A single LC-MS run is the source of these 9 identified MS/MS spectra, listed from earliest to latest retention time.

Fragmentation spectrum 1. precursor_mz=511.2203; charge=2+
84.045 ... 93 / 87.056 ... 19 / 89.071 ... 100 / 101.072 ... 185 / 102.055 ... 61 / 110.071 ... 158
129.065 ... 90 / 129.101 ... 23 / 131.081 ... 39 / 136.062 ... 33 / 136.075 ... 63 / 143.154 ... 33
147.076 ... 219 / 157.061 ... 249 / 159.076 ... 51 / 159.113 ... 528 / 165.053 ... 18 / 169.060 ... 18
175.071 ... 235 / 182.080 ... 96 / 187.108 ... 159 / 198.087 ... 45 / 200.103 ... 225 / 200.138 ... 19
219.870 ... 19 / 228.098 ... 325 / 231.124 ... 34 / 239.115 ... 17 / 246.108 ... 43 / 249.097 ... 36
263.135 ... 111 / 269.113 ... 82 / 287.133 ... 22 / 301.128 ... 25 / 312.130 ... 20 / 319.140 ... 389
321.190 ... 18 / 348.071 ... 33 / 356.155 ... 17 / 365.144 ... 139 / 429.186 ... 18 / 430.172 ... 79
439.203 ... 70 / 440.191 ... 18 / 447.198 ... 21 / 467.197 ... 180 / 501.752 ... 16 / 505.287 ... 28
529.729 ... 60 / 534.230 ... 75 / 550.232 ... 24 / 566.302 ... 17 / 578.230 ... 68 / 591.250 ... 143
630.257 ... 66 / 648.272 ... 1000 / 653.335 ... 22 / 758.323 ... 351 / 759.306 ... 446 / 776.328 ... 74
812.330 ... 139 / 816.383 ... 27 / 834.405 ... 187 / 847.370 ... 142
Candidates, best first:
  SSAQGGSQHY 99%
Fragment matches: 182.08 -> y1; 319.14 -> y2; 447.20 -> y3; 534.23 -> y4; 591.25 -> y5; 648.27 -> y6; 776.33 -> y7; 847.37 -> y8; 175.07 -> b2; 246.11 -> b3; 301.13 -> y2-H2O; 429.19 -> y3-H2O; 430.17 -> y3-NH3; 630.26 -> y6-H2O; 758.32 -> y7-H2O; 759.31 -> y7-NH3; 157.06 -> b2-H2O; 228.10 -> b3-H2O; 356.16 -> b4-H2O; 147.08 -> a2; 131.08 -> int SA-CO; 159.08 -> int SA; 200.10 -> int AQ; 287.13 -> int SAQ; 84.05 -> imm. Q-NH3; 101.07 -> imm. Q; 110.07 -> imm. H; 136.08 -> imm. Y

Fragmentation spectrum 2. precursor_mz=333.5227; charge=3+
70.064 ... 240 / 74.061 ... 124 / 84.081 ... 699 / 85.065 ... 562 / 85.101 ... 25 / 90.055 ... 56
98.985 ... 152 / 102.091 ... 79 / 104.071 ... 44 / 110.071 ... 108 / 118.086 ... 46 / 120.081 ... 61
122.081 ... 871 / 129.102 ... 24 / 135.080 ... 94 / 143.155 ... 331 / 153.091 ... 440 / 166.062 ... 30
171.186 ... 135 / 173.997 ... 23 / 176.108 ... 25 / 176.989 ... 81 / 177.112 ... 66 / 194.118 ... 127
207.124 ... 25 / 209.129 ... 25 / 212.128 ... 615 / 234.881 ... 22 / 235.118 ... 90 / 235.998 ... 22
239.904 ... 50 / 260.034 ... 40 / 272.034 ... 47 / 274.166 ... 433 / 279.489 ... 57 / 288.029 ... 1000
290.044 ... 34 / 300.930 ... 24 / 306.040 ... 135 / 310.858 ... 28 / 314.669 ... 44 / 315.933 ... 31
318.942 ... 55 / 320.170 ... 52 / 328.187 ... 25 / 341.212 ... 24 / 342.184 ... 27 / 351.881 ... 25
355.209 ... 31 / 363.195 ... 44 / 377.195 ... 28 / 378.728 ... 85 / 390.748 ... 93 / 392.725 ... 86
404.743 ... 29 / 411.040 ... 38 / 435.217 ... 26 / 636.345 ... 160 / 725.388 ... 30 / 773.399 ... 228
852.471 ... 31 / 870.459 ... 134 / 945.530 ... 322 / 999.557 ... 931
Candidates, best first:
  KPHFRNTV 90%
Fragment matches: 118.09 -> y1; 636.35 -> y5; 773.40 -> y6; 870.46 -> y7; 209.13 -> b2-NH3; 70.06 -> imm. P; 74.06 -> imm. T; 84.08 -> imm. K-NH3; 110.07 -> imm. H; 120.08 -> imm. F

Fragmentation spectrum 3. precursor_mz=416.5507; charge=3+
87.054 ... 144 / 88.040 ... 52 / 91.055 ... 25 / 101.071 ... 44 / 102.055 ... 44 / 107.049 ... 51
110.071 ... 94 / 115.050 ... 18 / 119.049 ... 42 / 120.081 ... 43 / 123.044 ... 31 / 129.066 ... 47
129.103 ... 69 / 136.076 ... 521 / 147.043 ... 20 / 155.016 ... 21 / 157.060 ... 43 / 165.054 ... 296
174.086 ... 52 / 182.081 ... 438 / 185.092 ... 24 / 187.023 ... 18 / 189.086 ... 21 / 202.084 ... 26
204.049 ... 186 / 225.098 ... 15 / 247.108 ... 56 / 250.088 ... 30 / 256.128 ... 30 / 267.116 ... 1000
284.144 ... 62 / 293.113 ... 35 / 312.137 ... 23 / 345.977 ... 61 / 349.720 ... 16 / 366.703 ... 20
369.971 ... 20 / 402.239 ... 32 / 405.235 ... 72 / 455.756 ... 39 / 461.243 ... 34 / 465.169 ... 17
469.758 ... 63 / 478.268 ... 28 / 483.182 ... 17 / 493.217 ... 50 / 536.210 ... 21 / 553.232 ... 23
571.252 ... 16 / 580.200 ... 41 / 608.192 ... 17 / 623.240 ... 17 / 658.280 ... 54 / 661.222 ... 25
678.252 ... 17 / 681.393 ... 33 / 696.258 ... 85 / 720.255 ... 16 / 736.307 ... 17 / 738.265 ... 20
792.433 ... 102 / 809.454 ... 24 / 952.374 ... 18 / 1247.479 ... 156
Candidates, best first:
  KIRPGEQEQY 90%
Fragment matches: 182.08 -> y1; 681.39 -> b6; 809.45 -> b7; 405.24 -> b7 2+; 469.76 -> b8 2+; 293.11 -> y2-NH3; 792.43 -> b7-NH3; 461.24 -> b8-NH3 2+; 101.07 -> imm. Q; 102.06 -> imm. E; 136.08 -> imm. Y

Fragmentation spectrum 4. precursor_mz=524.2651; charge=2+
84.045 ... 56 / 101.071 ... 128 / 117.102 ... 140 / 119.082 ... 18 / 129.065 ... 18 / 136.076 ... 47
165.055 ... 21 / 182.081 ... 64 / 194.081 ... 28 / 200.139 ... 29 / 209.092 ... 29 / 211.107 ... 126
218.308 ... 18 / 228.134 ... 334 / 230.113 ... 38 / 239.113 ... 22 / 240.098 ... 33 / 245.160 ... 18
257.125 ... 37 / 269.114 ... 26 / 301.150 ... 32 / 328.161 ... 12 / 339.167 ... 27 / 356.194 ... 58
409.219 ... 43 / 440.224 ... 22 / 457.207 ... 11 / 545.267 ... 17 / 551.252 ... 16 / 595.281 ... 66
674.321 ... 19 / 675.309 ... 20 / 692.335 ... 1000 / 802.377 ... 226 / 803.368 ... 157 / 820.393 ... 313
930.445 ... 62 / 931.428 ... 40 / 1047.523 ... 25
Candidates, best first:
  VQQPGERSF 99%
Fragment matches: 409.22 -> y3; 595.28 -> y5; 692.34 -> y6; 820.39 -> y7; 228.13 -> b2; 356.19 -> b3; 674.32 -> y6-H2O; 675.31 -> y6-NH3; 802.38 -> y7-H2O; 803.37 -> y7-NH3; 930.45 -> y8-H2O; 931.43 -> y8-NH3; 211.11 -> b2-NH3; 339.17 -> b3-NH3; 200.14 -> a2; 1047.52 -> prec; 257.13 -> int QQ; 440.22 -> int PGER; 84.05 -> imm. E-H2O; 101.07 -> imm. Q

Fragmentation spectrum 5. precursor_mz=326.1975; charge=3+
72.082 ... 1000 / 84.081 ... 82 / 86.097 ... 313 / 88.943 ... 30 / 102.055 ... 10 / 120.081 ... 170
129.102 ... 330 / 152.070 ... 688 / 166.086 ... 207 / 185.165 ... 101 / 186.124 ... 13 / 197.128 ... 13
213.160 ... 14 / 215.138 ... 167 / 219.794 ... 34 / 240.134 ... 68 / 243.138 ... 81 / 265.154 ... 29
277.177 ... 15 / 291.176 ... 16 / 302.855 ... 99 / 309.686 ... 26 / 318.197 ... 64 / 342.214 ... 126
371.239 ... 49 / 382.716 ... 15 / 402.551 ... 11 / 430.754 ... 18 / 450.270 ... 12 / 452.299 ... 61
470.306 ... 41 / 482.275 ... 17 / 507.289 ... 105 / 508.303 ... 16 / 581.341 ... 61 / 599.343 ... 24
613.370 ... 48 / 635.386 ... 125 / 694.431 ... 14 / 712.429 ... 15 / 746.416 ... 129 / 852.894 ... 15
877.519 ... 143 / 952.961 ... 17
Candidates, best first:
  VLEKGGKVF 90%
Fragment matches: 166.09 -> y1; 265.15 -> y2; 197.13 -> y3 2+; 450.27 -> y4; 507.29 -> y5; 635.39 -> y6; 318.20 -> y6 2+; 382.72 -> y7 2+; 877.52 -> y8; 213.16 -> b2; 712.43 -> b7; 309.69 -> y6-NH3 2+; 746.42 -> y7-H2O; 430.75 -> y8-NH3 2+; 694.43 -> b7-H2O; 185.17 -> a2; 186.12 -> int KG; 342.21 -> int GGKV; 371.24 -> int KGGK; 72.08 -> imm. V; 84.08 -> imm. K-NH3; 86.10 -> imm. L/I; 102.06 -> imm. E; 120.08 -> imm. F

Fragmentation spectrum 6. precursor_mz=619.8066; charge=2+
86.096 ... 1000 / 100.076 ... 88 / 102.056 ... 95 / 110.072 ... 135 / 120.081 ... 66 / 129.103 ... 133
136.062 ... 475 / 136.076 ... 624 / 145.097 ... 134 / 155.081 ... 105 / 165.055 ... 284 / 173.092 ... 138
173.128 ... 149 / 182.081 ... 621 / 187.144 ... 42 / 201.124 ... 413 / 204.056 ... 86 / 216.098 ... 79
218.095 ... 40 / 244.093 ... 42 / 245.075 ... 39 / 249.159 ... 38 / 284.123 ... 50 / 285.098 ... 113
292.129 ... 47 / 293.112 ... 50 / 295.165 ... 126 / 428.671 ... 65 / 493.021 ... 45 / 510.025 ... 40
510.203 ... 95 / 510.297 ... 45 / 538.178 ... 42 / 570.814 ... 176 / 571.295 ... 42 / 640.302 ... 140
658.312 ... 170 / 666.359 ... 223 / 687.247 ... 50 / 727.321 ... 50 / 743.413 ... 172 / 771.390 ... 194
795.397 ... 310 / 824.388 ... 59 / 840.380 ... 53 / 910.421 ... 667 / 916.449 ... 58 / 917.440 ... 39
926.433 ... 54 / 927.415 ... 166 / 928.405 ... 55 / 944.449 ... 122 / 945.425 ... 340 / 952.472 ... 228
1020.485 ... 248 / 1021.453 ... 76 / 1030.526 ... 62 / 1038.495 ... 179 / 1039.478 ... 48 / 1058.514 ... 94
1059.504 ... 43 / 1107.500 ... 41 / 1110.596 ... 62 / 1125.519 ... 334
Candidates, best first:
  LSQDEGRGTLY 99%
Fragment matches: 182.08 -> y1; 295.17 -> y2; 666.36 -> y6; 795.40 -> y7; 910.42 -> y8; 1038.50 -> y9; 1125.52 -> y10; 201.12 -> b2; 944.45 -> b9; 1020.49 -> y9-H2O; 1021.45 -> y9-NH3; 1107.50 -> y10-H2O; 926.43 -> b9-H2O; 927.42 -> b9-NH3; 173.13 -> a2; 916.45 -> a9; 216.10 -> int SQ; 244.09 -> int QD; 245.08 -> int DE; 86.10 -> imm. L/I; 102.06 -> imm. E; 136.08 -> imm. Y

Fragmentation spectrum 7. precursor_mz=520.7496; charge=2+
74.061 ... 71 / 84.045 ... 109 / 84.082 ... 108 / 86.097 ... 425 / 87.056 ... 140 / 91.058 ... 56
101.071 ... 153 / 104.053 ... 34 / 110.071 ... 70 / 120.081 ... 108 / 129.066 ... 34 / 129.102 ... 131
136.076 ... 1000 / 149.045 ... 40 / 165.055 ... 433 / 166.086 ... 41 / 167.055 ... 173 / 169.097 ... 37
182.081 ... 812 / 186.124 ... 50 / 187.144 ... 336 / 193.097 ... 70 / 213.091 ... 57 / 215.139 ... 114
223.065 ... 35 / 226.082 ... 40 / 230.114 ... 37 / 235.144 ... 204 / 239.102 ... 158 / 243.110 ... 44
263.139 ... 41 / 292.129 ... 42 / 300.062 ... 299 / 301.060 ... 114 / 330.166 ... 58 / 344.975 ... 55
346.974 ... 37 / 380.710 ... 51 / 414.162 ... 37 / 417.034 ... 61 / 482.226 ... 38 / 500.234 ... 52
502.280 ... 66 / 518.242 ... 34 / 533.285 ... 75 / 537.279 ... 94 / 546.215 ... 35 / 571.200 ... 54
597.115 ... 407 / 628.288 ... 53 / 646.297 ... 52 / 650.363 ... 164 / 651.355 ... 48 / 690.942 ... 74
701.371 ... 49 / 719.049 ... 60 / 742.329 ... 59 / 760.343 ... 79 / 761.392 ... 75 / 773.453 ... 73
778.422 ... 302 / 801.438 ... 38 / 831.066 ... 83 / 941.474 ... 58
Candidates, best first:
  TLDSTQNVY 99%
Fragment matches: 182.08 -> y1; 215.14 -> b2; 330.17 -> b3; 518.24 -> b5; 646.30 -> b6; 760.34 -> b7; 263.14 -> y2-H2O; 500.23 -> b5-H2O; 628.29 -> b6-H2O; 742.33 -> b7-H2O; 74.06 -> a1; 187.14 -> a2; 84.05 -> imm. Q-NH3; 86.10 -> imm. L/I; 87.06 -> imm. N; 101.07 -> imm. Q; 136.08 -> imm. Y

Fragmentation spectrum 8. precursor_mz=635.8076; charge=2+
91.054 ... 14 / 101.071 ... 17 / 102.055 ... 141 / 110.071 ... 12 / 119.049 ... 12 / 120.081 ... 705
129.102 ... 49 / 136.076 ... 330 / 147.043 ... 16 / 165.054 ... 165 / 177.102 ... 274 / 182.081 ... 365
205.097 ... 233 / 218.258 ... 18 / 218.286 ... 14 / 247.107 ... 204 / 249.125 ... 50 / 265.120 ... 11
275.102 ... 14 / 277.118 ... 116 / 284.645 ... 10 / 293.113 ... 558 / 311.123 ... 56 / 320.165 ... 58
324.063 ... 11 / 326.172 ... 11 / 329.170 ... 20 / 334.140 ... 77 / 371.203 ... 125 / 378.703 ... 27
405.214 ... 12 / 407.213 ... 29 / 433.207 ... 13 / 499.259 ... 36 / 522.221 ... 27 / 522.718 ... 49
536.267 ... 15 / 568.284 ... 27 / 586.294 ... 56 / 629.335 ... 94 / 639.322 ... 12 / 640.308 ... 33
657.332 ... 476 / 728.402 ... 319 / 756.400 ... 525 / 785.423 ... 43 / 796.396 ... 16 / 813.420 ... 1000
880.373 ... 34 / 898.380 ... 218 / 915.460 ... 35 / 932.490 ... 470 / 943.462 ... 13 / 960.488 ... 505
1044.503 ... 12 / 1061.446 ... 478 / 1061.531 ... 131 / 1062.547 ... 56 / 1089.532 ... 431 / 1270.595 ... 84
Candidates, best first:
  RVDQSAVGFEY 99%
Fragment matches: 182.08 -> y1; 311.12 -> y2; 371.20 -> b3; 499.26 -> b4; 586.29 -> b5; 657.33 -> b6; 329.17 -> b6 2+; 756.40 -> b7; 378.70 -> b7 2+; 813.42 -> b8; 407.21 -> b8 2+; 960.49 -> b9; 1089.53 -> b10; 293.11 -> y2-H2O; 568.28 -> b5-H2O; 284.65 -> b5-H2O 2+; 639.32 -> b6-H2O; 640.31 -> b6-NH3; 320.17 -> b6-H2O 2+; 796.40 -> b8-NH3; 943.46 -> b9-NH3; 536.27 -> b10-H2O 2+; 629.34 -> a6; 728.40 -> a7; 785.42 -> a8; 932.49 -> a9; 1061.53 -> a10; 177.10 -> int GF-CO; 205.10 -> int GF; 249.13 -> int FE-CO; 277.12 -> int FE; 334.14 -> int GFE; 433.21 -> int VGFE; 101.07 -> imm. Q; 102.06 -> imm. E; 120.08 -> imm. F; 136.08 -> imm. Y

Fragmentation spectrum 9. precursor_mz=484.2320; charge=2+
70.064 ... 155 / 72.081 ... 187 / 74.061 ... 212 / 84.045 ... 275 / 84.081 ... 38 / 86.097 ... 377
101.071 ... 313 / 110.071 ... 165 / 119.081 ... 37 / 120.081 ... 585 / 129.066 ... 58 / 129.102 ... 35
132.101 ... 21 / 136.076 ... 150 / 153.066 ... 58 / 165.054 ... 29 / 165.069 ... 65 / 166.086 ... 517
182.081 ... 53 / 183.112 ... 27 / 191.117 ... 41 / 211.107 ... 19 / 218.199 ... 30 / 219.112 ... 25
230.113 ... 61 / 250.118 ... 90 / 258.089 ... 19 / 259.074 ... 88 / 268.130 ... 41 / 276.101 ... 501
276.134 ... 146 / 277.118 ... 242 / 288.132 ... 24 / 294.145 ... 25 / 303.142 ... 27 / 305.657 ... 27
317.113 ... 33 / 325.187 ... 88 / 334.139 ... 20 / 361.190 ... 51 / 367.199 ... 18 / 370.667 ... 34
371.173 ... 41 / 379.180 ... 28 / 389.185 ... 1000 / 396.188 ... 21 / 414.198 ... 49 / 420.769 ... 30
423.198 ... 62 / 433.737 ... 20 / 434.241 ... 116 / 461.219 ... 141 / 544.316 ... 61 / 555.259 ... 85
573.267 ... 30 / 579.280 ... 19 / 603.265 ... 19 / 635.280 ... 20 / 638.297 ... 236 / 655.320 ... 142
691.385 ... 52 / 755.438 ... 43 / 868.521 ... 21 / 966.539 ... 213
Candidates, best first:
  M(ox)QIPSTQF 99%
Fragment matches: 166.09 -> y1; 294.15 -> y2; 579.28 -> y5; 276.10 -> b2; 389.19 -> b3; 573.27 -> b5; 276.13 -> y2-H2O; 277.12 -> y2-NH3; 258.09 -> b2-H2O; 259.07 -> b2-NH3; 325.19 -> b3-CH4SO; 371.17 -> b3-H2O; 555.26 -> b5-H2O; 361.19 -> a3; 230.11 -> int TQ; 414.20 -> int PSTQ; 70.06 -> imm. P; 74.06 -> imm. T; 84.05 -> imm. Q-NH3; 86.10 -> imm. L/I; 101.07 -> imm. Q; 120.08 -> imm. F

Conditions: Organism of origin: Homo sapiens. Experimental condition: extract: MHC class I immunoprecipitated peptides. The peptides were measured without protease digestion. The instrument in this experiment was orbitrap.